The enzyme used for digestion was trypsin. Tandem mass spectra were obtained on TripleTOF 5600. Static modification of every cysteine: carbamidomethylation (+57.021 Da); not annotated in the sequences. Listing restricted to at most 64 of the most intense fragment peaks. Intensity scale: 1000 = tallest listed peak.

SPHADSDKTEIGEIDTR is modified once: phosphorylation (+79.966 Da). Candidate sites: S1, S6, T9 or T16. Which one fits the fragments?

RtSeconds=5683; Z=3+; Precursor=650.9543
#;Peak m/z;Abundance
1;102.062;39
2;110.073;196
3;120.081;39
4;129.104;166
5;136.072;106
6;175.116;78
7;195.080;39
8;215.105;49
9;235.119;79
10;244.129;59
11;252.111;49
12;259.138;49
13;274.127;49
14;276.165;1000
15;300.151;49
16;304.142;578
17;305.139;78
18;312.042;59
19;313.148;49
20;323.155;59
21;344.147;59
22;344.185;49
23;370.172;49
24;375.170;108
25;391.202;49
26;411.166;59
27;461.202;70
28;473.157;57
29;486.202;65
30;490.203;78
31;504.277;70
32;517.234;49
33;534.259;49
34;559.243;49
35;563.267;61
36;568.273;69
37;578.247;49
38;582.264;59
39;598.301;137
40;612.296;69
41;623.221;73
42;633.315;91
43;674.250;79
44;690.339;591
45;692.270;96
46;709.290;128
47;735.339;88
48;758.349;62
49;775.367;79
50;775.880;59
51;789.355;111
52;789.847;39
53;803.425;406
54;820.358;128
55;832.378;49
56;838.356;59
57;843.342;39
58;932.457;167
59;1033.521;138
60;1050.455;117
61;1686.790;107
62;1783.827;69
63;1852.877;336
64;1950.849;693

Site assignment: S1 (S(ph)PHADSDKTEIGEIDTR). Ion evidence (y14(2+) at 775.367, y15 at 1686.790 and y16 at 1783.827) fits S1, not S6. It is S1, and not T9, that fits y14(2+) at 775.367, y9 at 1033.521 and y15 at 1686.790. S1 accounts for y2 at 276.165, y6 at 690.339 and y7 at 803.425, which T16 cannot do.

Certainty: 99%
Assignments: 110.073 is Imm-H | 175.116 is y1 | 235.119 is int. PH | 244.129 is y4-NH3(2+) | 259.138 is y2-NH3 | 276.165 is y2 | 304.142 is b3-H3PO4 | 461.202 is b9-H3PO4(2+) | 473.157 is b4 | 490.203 is b5-H3PO4 | 504.277 is y4 | 582.264 is b11-H3PO4(2+) | 633.315 is y5 | 690.339 is y6 | 692.270 is b7-H3PO4 | 775.367 is y14(2+) | 789.355 is b15-H3PO4(2+) | 803.425 is y7 | 820.358 is b8-H3PO4 | 838.356 is b15(2+) | 932.457 is y8 | 1033.521 is y9 | 1050.455 is b10-H3PO4 | 1686.790 is y15 | 1783.827 is y16 | 1950.849 is precursor